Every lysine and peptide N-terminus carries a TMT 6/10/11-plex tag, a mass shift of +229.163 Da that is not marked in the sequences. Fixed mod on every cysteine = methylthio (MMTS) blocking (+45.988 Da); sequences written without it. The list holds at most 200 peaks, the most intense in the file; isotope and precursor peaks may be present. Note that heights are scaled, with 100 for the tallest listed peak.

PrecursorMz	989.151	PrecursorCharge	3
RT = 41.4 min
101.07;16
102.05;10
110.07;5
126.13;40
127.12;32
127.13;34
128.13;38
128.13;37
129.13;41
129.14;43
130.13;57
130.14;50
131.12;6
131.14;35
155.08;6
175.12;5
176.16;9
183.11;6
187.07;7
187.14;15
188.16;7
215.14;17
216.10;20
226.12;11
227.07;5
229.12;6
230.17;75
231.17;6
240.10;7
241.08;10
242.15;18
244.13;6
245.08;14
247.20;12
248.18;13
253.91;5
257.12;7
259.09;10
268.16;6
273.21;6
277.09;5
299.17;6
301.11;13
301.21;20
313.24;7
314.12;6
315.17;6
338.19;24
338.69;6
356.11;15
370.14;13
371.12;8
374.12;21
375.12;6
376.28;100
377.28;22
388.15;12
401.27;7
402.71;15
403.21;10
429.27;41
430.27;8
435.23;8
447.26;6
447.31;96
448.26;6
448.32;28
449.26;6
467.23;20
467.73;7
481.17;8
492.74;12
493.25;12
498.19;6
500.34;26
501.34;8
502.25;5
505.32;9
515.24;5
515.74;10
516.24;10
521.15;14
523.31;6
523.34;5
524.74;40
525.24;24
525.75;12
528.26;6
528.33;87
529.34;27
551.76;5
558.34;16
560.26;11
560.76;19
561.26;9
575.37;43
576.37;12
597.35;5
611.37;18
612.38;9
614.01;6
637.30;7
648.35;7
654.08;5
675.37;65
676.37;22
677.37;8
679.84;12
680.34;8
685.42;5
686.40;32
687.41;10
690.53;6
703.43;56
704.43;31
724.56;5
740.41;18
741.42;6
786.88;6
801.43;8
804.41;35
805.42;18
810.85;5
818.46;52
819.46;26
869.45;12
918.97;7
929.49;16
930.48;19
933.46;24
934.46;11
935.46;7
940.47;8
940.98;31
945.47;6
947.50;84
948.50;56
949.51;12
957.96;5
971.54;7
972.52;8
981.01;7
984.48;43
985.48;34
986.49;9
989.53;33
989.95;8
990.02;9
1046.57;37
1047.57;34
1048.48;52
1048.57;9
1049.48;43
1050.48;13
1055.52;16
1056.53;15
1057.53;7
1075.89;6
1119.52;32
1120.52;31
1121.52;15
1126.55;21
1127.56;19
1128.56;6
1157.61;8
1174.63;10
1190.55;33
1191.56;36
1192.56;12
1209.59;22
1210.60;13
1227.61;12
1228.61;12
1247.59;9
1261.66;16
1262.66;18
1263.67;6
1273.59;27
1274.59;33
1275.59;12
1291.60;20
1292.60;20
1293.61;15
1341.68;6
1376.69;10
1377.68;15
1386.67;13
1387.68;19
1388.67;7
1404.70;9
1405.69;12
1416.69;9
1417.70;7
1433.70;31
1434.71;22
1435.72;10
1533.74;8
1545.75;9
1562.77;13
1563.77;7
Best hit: AQVM(+15.99)EEDAATLQGDSQVEDQQAK 99%
Modifications: oxidation on M4
Monoisotopic mass: 2964.4388 Da
Cleavages seen: 22 of 22
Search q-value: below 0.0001
Measured neutral mass: 2964.431 Da
Residues whose order the peaks leave open: none
Peak identities: 101.07 [Q immonium] | 102.05 [E immonium] | 126.13 [reporter] | 127.12 [reporter] | 127.13 [reporter] | 128.13 [reporter] | 128.13 [reporter] | 129.13 [reporter] | 129.14 [reporter] | 130.13 [reporter] | 130.14 [reporter] | 131.14 [reporter] | 187.07 [internal DA] | 187.14 [internal TL-CO] | 215.14 [internal TL] | 216.10 [internal SQ] | 226.12 [internal AAT-H2O] | 227.07 [internal ED-H2O] | 229.12 [internal VE] | 230.17 [whole tag] | 231.17 [whole tag+i] | 241.08 [internal EE-H2O] | 242.15 [internal LQ] | 244.13 [internal AAT] | 245.08 [internal ED] | 257.12 [internal QQ] | 259.09 [internal EE] | 273.21 [a1] | 277.09 [internal M(+15.99)E] | 299.17 [internal LQG] | 301.11 [internal QGD] | 301.21 [b1] | 315.17 [internal SQV] | 356.11 [internal EED-H2O] | 374.12 [internal EED] | 375.12 [internal EED+i] | 376.28 [y1] | 377.28 [y1+i] | 388.15 [internal QGDS] | 401.27 [a2] | 429.27 [b2] | 430.27 [b2+i] | 447.31 [y2] | 448.32 [y2+i] | 500.34 [a3] | 501.34 [a3+i] | 521.15 [internal M(+15.99)EED] | 528.33 [b3] | 529.34 [b3+i] | 558.34 [y3-NH3] | 575.37 [y3] | 576.37 [y3+i] | 611.37 [b4-CH4SO] | 612.38 [b4-CH4SO+i] | 675.37 [b4] | 676.37 [b4+i] | 677.37 [b4+2i] | 679.84 [y10-H2O²⁺] | 680.34 [y10-H2O²⁺+i] | 685.42 [y4-H2O] | 686.40 [y4-NH3] | 687.41 [y4-NH3+i] | 703.43 [y4] | 704.43 [y4+i] | 740.41 [b5-CH4SO] | 741.42 [b5-CH4SO+i] | 801.43 [y5-NH3] | 804.41 [b5] | 805.42 [b5+i] | 818.46 [y5] | 819.46 [y5+i] | 869.45 [b6-CH4SO] | 929.49 [y6-H2O] | 933.46 [b6] | 934.46 [b6+i] | 935.46 [b6+2i] | 947.50 [y6] | 948.50 [y6+i] | 949.51 [y6+2i] | 984.48 [b7-CH4SO] | 985.48 [b7-CH4SO+i] | 986.49 [b7-CH4SO+2i] | 1046.57 [y7] | 1047.57 [y7+i] | 1048.48 [b7] | 1048.57 [y7+2i] | 1049.48 [b7+i] | 1050.48 [b7+2i] | 1055.52 [b8-CH4SO] | 1056.53 [b8-CH4SO+i] | 1057.53 [b8-CH4SO+2i] | 1119.52 [b8] | 1120.52 [b8+i] | 1121.52 [b8+2i] | 1126.55 [b9-CH4SO] | 1127.56 [b9-CH4SO+i] | 1128.56 [b9-CH4SO+2i] | 1157.61 [y8-NH3] | 1174.63 [y8] | 1190.55 [b9] | 1191.56 [b9+i] | 1192.56 [b9+2i] | 1227.61 [b10-CH4SO] | 1228.61 [b10-CH4SO+i] | 1261.66 [y9] | 1262.66 [y9+i] | 1263.67 [y9+2i] | 1273.59 [b10-H2O] | 1274.59 [b10-H2O+i] | 1275.59 [b10-H2O+2i] | 1291.60 [b10] | 1292.60 [b10+i] | 1293.61 [b10+2i] | 1376.69 [y10] | 1377.68 [y10+i] | 1386.67 [b11-H2O] | 1387.68 [b11-H2O+i] | 1404.70 [b11] | 1405.69 [b11+i] | 1416.69 [y11-NH3] | 1417.70 [y11-NH3+i] | 1433.70 [y11] | 1434.71 [y11+i] | 1435.72 [y11+2i]

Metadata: Source species: Mus musculus. The sample: strain: C57BL/6J; material: quadriceps muscle; extract: TiO2 phosphopeptide enrichment (acetyl-lysine flow-through); sex: female; mixed groups: young, aged, aged + Corylin, pooled reference. Enzymatic digestion was performed using trypsin. The spectra were recorded on Orbitrap Fusion Lumos.